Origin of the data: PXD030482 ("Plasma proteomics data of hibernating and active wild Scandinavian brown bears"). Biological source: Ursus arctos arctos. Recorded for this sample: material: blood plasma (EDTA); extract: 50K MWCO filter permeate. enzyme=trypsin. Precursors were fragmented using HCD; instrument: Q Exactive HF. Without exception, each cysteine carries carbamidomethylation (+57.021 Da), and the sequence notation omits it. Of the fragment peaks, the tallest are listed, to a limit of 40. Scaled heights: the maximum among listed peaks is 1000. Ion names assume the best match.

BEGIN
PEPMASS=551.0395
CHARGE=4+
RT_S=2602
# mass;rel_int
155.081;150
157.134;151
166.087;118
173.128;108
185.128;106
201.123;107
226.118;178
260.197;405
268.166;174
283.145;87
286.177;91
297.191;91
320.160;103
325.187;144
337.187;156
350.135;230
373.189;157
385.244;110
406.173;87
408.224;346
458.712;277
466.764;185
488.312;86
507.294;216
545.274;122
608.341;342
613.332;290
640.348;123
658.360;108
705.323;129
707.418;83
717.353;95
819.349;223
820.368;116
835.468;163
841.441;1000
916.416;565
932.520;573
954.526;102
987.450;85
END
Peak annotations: 337.187 is y2; 408.224 is y3; 507.294 is y4; 608.341 is y5; 835.468 is y8; 932.520 is y9; 466.764 is y9^2; 286.177 is b3; 385.244 is b4; 545.274 is b5; 658.360 is b6; 320.160 is y2-NH3; 155.081 is b2-H2O; 268.166 is b3-H2O; 640.348 is b6-H2O; 226.118 is int(PGA); 325.187 is int(PGAV); 350.135 is int(SDF); 373.189 is int(LVC)
ID: ATLVCLVSDFYPGAVTVAW[Trp->Kynurenin]K
Match confidence: highly likely
Mods: oxidation to kynurenine on W19; Formula: C102H157N23O29S; Precursor mass error: +2.3 ppm; Backbone bonds with an ion: 10 of 19; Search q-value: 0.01